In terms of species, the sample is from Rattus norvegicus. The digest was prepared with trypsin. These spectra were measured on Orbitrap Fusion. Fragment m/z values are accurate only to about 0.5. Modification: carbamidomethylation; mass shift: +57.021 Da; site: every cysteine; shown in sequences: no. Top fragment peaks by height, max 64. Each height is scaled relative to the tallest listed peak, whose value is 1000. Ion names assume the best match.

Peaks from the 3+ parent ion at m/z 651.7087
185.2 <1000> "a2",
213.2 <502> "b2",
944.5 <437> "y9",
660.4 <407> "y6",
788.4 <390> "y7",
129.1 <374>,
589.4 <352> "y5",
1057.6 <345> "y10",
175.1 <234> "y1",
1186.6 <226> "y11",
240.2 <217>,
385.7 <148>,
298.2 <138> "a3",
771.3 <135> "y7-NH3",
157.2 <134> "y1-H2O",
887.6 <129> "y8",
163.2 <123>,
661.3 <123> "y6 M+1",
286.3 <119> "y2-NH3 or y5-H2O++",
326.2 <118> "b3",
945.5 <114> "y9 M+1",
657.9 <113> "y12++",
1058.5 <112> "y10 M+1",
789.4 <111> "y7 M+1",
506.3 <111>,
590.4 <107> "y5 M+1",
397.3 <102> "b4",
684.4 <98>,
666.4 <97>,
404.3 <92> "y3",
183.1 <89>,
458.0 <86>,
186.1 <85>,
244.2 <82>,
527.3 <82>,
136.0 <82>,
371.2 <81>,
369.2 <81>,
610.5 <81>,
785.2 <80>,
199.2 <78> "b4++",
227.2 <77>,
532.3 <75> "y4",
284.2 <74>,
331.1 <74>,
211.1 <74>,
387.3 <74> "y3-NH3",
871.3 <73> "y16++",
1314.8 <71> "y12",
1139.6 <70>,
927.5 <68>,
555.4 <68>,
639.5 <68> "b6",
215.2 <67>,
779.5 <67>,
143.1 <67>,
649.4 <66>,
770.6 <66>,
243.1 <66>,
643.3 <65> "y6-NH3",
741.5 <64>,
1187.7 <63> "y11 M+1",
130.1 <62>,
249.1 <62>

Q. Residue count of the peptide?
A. 18 amino acid residues.

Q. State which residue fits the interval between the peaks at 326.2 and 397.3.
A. Subtraction gives 71.1, which matches the residue mass of alanine (A) (71.0).

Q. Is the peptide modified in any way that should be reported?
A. No modifications to list.

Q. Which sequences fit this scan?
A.
  VILALEKELGVQAGQTQR (high)

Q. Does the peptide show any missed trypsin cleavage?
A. The sequence shows 1: after K7.

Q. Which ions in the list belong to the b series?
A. b2, b3, b4 and b6.

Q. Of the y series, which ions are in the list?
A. y1, y3, y4, y5, y6, y7, y8, y9, y10, y11, y12 and y16.